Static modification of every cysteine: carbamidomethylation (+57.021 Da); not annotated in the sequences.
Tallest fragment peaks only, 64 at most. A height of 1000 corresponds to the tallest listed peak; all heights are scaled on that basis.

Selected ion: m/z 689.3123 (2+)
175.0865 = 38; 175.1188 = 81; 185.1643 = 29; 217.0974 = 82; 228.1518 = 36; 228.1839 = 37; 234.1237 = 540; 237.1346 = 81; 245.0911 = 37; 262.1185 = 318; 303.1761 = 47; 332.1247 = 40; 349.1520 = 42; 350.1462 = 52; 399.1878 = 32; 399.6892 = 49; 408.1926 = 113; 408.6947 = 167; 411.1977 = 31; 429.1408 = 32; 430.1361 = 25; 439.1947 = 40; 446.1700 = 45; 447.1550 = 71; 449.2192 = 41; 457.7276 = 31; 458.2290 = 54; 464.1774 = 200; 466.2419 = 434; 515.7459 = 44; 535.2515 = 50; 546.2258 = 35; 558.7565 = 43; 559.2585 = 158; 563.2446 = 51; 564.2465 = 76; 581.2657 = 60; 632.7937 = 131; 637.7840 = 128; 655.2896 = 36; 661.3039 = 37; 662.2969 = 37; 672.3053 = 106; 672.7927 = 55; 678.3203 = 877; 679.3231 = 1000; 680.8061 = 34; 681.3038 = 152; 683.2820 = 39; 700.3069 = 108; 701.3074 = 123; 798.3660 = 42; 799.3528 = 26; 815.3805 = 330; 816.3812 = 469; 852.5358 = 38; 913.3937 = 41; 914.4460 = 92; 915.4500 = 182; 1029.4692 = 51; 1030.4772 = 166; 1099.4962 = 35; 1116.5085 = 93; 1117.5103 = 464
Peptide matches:
* NFSDVHPDYGAR, probability 99%
Calculated monoisotopic mass: 1376.6109 Da
Mass error: -0.6 ppm
Backbone bonds with an ion: 9 of 11
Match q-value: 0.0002
From protein: Catalase (CAT, F7D854)
Location: 517-528
Taxon: Equus caballus
Fragment matches: y1 175.12, a2 234.12, internal VH 237.13, b2-NH3 245.09, b2 262.12, y3 303.18, b3-NH3 332.12, b3 349.15, internal HPD 350.15, b7++ 399.19, y7++ 408.19, internal SDVH 439.19, b4-H2O 446.17, b4-NH3 447.16, y4-NH3 449.22, y8++ 457.73, b4 464.18, y4 466.24, a5 535.25, b5-NH3 546.23, y10++ 558.76, b5 563.24, y5-NH3 564.25, y5 581.27, a6 672.31, y6 678.32, precursor-NH3++ 680.81, b6-NH3 683.28, b6 700.31, y7 815.38, y8 914.45, y9 1029.47, y10 1116.51

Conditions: Species sampled: Equus caballus. Paired proteomic comparison of seminal plasma and spermatozoa fractions obtained from the same ejaculates of adult stallions. The aim is to compare abundance-based functional specialization between the two semen compartments. Sample conditions: material: seminal plasma. Protease for the digest: trypsin. Spectra were acquired by HCD fragmentation; the instrument was Q Exactive HF.